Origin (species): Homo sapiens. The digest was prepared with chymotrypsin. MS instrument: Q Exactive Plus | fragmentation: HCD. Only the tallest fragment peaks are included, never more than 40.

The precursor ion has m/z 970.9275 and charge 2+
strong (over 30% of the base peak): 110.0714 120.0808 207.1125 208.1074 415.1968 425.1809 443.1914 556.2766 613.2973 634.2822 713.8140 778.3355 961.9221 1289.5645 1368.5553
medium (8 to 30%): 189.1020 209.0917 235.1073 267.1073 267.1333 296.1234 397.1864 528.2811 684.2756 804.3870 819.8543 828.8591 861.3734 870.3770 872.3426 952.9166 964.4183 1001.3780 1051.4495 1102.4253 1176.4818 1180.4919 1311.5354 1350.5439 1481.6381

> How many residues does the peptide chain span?
17 residues in total.

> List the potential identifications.
QPSFLGMESC(cam)GIHETTF (confident)

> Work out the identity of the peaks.
Imm-H 110.0714
Imm-F 120.0808
internal-SF-CO 207.1125
b(2)-H2O+ 208.1074
b(2)-NH3+ 209.0917
internal-SF 235.1073
internal-HE 267.1073
y(2)+ 267.1333
b(3)-NH3+ 296.1234
b(4)-NH3+ 443.1914
b(5)-NH3+ 556.2766
b(6)-NH3+ 613.2973
y(5)+ 634.2822
b(13)-H2O++ 713.8140
b(14)-H2O++ 778.3355
y(7)+ 804.3870
b(15)-H2O++ 828.8591
p-H2O++ 961.9221
y(8)+ 964.4183
y(9)+ 1051.4495
b(11)-H2O+ 1176.4818
y(10)+ 1180.4919
b(12)-H2O+ 1289.5645
y(11)+ 1311.5354
y(12)-H2O+ 1350.5439
y(12)+ 1368.5553
y(13)+ 1481.6381

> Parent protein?
Actin, cytoplasmic 2 (ACTG1, P63261), residues 263 to 279 (not unique: other genes encoding it, 1).

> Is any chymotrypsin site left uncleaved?
Missed cleavages: 2; C-terminal to F4 and L5.

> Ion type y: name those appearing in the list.
y2, y5, y7, y8, y9, y10, y11, y12 and y13.

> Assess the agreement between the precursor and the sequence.
Calc. m/z 970.9295, error -2.1 ppm.